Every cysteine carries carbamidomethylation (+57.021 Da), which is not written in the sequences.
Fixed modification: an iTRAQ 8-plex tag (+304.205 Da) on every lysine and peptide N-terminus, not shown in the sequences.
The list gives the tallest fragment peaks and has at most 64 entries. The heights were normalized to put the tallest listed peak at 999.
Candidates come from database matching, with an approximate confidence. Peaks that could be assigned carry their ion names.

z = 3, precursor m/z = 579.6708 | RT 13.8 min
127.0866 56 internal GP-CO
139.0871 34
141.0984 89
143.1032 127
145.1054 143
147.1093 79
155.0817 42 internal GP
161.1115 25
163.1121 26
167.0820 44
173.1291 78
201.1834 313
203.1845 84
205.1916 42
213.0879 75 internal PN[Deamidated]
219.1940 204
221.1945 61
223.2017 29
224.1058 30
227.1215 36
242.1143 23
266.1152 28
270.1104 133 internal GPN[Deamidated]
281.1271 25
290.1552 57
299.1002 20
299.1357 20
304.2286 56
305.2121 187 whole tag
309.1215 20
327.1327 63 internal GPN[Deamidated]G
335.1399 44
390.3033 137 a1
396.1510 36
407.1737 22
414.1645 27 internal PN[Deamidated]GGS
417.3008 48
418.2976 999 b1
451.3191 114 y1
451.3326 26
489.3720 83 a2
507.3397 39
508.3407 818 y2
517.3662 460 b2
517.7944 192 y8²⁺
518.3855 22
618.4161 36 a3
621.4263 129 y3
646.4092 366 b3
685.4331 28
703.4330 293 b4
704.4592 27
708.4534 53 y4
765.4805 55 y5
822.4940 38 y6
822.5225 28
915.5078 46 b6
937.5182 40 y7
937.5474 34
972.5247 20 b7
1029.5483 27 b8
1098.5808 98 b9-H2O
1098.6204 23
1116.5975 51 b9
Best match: LVEGPN[Deamidated]GGSIGK
Probability correct: 0.98
Lower-ranked matches: none found
Molecular formula: C62[13C]14H129N19[15N]2O24 | Precursor error: -1.4 ppm | Share of listed intensity explained: 69% | Bond coverage: 11 of 11 | Measured neutral mass: 1735.991 Da | Order not fixed by the main ion series: none

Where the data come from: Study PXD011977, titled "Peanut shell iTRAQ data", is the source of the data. Sample organism: Arachis hypogaea. The sample: run type: fraction series; material: shell; extract: high-pH reversed-phase peptide fraction; itraq channels: mixed treatment conditions. Digested with trypsin. The instrument used was TripleTOF 5600.